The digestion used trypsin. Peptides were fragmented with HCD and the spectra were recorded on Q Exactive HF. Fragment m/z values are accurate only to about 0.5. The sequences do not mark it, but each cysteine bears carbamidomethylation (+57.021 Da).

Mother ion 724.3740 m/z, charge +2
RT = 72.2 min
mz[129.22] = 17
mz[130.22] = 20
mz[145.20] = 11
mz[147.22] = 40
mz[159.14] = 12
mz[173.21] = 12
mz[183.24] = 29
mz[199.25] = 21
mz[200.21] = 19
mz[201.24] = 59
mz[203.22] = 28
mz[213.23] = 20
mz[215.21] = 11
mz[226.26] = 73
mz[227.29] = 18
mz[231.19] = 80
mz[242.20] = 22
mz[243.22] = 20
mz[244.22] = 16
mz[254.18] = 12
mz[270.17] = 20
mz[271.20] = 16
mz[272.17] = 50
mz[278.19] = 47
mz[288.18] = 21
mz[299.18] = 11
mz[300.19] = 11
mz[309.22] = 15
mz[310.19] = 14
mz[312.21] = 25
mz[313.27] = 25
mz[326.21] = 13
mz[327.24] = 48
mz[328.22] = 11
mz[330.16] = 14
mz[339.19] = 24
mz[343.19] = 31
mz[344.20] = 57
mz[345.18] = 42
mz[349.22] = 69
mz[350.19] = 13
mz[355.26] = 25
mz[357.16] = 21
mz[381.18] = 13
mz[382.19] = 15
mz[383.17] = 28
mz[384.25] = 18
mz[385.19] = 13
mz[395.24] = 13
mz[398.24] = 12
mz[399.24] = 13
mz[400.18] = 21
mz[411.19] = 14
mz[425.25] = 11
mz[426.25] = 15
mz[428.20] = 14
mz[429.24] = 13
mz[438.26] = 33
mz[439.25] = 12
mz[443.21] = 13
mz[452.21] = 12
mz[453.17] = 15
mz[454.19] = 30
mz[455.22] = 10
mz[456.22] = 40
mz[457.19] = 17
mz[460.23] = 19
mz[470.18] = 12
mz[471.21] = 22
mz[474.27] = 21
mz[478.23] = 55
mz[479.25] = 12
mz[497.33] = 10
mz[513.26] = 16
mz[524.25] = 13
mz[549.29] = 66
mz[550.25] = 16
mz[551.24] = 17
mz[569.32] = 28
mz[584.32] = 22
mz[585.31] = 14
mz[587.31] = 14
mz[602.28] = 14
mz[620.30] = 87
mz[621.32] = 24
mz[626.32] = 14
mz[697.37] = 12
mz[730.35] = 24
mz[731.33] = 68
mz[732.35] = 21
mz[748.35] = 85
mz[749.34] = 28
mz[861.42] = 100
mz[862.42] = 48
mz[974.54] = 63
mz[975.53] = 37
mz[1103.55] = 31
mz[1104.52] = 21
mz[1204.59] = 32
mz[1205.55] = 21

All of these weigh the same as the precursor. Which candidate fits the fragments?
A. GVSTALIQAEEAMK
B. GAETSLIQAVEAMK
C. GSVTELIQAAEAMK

C
A count of matched b and y ions gives 9 for A, 5 for B and 16 for C.

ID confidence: 0.99
Interpreted peaks: 861.42 (y8+), 620.30 (y6+), 748.35 (y7+), 349.22 (y3+), 549.29 (y5+), 974.54 (y9+), 478.23 (y4+), 327.24 (b4-H2O+), 862.42 (y8+ isotope), 278.19 (y2+), 456.22 (b5-H2O+), 147.22 (y1+), 975.53 (y9+ isotope), 1204.59 (y11+), 1103.55 (y10+), 569.32 (b6-H2O+), 749.34 (y7+ isotope), 621.32 (y6+ isotope), 730.35 (y7-H2O+), 1205.55 (y11+ isotope), 1104.52 (y10+ isotope), 474.27 (b5+), 460.23 (y4-H2O+), 457.19 (b5-H2O+ isotope), 550.25 (y5+ isotope), 602.28 (y6-H2O+), 587.31 (b6+), 350.19 (y3+ isotope), 479.25 (y4+ isotope), 145.20 (b2+)